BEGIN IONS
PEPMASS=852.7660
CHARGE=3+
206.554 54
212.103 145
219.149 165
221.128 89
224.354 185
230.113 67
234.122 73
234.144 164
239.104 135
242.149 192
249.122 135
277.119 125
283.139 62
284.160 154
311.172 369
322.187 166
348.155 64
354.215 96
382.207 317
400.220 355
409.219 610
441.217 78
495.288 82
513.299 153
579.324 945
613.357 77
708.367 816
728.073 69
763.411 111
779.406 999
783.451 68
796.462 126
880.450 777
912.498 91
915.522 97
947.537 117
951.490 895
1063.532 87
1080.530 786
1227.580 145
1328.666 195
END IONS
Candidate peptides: {"AVASAISTLVDEATFEATAEGISFR": "almost certain"}
Mods: none; Chemical formula: C112H178N28O40; Calculated monoisotopic mass: 2555.2755 Da; Error: +0.3 ppm; Cleavages seen: 11 of 24; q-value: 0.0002; Organism: Nitrososphaera viennensis; Observed mass: 2555.276 Da; Order taken from the database: A1-A3, S4-A5, S7-F15, G21-I22, F24-R25
Ion assignments:
ion	m/z
int ASA-H2O	212.10
int TF-CO	221.13
int ASA	230.11
b3	242.15
int TF	249.12
int FE	277.12
b4-H2O	311.17
y2	322.19
int FEA	348.16
b5-H2O	382.21
b5	400.22
y3	409.22
b6-H2O	495.29
b6	513.30
y5	579.32
y6	708.37
y7	779.41
b9-H2O	796.46
y8	880.45
y9	951.49
y10	1080.53

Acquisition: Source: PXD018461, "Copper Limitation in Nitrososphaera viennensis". The sample is from Nitrososphaera viennensis EN76. Experimental condition: strain: EN76; material: cells; treatment: copper limitation (TETA chelator); time: 13 days; extract: TRIzol protein extract. Proteins were proteolysed with trypsin. The peptides were measured on Q Exactive Plus. Charge deconvolution was applied to those fragments whose charge was readable.